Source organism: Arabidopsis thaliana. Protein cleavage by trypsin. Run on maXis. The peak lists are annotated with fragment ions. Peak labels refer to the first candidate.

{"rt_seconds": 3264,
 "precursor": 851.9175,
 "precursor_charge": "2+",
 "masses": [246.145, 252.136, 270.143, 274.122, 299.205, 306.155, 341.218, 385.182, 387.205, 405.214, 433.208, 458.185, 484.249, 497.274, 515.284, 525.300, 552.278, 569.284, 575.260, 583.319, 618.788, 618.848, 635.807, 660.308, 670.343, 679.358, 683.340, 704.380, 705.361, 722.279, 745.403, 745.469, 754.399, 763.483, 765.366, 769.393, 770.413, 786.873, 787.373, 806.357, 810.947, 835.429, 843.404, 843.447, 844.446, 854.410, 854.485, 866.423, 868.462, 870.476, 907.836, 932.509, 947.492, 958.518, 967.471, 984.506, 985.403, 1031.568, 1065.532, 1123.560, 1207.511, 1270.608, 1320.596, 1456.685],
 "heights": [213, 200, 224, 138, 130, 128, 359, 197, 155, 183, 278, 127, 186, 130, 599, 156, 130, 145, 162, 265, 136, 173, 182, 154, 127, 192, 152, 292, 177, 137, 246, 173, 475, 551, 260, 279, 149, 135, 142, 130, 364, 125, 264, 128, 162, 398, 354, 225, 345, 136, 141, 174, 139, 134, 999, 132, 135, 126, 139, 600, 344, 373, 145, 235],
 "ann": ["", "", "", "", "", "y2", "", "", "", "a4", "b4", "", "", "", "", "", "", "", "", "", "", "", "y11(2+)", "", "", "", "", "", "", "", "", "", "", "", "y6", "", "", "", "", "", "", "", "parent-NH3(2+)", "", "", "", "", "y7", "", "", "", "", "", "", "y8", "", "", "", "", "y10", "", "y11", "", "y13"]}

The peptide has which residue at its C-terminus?
Arginine, R.

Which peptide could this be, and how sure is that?
VFGEFGVTTSC(cam)VIMR
Probability: 0.99

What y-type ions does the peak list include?
y2, y6, y7, y8, y10, y11 and y13.

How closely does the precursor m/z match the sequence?
Theory gives m/z 851.9182; the error is then -0.8 ppm.

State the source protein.
Polyadenylate-binding protein 8 (PAB8, Q9FXA2), residues 243 to 257; the same sequence is also encoded elsewhere (other genes: 3).

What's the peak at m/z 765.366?
m/z 765.366, ion y6, the last 6 residues (SCVIMR), charge 1+.